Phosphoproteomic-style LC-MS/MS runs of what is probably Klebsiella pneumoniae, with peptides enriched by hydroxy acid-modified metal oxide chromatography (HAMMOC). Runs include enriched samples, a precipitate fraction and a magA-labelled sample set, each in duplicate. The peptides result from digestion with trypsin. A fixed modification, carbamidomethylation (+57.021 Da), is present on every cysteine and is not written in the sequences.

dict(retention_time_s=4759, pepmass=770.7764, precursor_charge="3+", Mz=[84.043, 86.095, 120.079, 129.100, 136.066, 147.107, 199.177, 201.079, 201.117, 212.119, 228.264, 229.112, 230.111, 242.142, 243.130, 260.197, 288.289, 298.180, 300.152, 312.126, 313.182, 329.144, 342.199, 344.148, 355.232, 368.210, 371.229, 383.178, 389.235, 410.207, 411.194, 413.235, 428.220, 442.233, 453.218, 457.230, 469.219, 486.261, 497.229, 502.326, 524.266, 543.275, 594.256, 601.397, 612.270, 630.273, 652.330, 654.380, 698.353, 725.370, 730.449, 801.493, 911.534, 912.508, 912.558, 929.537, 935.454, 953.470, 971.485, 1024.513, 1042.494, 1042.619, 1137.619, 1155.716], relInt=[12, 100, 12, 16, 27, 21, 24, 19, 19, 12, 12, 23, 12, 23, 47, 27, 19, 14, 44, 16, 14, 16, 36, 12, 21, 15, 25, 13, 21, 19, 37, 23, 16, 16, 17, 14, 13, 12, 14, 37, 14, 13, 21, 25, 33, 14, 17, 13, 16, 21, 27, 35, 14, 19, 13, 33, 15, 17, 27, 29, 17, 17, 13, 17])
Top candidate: AGTGIDDLLDAILLQAEVLELK
Probability: 99%
Theoretical neutral mass: 2309.2730 Da
Mass error: +14.9 ppm
Explained intensity: 60%
Cleavages seen: 13 of 21
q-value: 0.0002
Precursor neutral mass: 2309.307 Da
Order taken from the database: A1-T3, G4-D7, L8-D10, L21-K22
Marked peaks: 86.095 -> imm. L/I, 300.152 -> internal-LDA, 502.326 -> y4+, 342.199 -> internal-DLL, 801.493 -> y7+, 929.537 -> y8+, 612.270 -> b7-H2O+, 1024.513 -> b11-H2O+, 971.485 -> b10+, 260.197 -> y2+, 730.449 -> y6+, 371.229 -> y3-H2O+, 601.397 -> y5+, 413.235 -> internal-LLDA, 725.370 -> b8-H2O+, 355.232 -> internal-LLQ, 389.235 -> y3+, 912.508 -> y8-NH3+, 953.470 -> b10-H2O+, 1042.494 -> b11+, 1155.716 -> y10+, 1042.619 -> y9+, 129.100 -> y1-H2O+, 329.144 -> internal-QAE, 428.220 -> internal-QAEV, 442.233 -> internal-LQAE, 497.229 -> b6-H2O+, 911.534 -> y8-H2O+, 457.230 -> internal-IDDL, 630.273 -> b7+, 1137.619 -> b12-H2O+, 84.043 -> imm. E-H2O, 230.111 -> b3+, 344.148 -> internal-IDD